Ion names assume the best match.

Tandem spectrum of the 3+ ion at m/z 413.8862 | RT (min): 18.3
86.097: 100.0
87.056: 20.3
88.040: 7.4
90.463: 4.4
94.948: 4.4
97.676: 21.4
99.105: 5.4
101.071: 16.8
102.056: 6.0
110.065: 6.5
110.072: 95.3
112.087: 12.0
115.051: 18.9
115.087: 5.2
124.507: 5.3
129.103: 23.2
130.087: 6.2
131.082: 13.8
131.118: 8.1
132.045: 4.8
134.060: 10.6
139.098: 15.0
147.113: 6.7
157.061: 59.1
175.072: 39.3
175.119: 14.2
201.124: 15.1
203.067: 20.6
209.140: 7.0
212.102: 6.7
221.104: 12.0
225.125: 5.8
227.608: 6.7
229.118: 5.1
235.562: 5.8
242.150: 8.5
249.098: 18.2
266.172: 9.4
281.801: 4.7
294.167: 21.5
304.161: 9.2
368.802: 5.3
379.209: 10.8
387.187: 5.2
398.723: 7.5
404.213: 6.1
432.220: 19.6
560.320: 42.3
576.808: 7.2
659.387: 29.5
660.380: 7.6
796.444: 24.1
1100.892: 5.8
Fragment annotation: y1 +R at 175.119 | y2 +E at 304.161 | y3 +Q at 432.220 | y4 +K at 560.320 | y5 +V at 659.387 | y6 +H at 796.444 | y6++ at 398.723 | y9++ +DIQ at 576.808 | b2 +SD at 203.067 | a2 at 175.072 | int. DI-CO at 201.124 | int. DI at 229.118 | int. IQ at 242.150 | int. IQH at 379.209 | immonium L/I at 86.097 | immonium D at 88.040 | immonium Q at 101.071 | immonium E at 102.056 | immonium H at 110.072 | immonium R-NH3 at 112.087
Assignment: SDIQHVKQER
ID confidence: very strong
Not ruled out: none in contention
Chemical formula: C51H86N18O18 | Calculated monoisotopic mass: 1238.6367 Da | Matched intensity: 57% | Bonds covered: 8 of 9 | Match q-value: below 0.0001 | Protein: pyruvate dehydrogenase (acetyl-transferring) (LtaPh_1813400, A0A640KF87) | Protein's organism: Leishmania tarentolae | Stretches of unproven order: I3-Q4

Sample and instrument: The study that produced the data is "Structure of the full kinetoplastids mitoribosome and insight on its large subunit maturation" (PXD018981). The study covers Leishmania tarentolae and Trypanosoma cruzi cruzi. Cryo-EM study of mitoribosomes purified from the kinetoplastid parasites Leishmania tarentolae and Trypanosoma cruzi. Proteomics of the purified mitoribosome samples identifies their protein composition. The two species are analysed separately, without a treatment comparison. Peptides were generated by digestion with trypsin. Instrument: Q Exactive; fragmentation: HCD.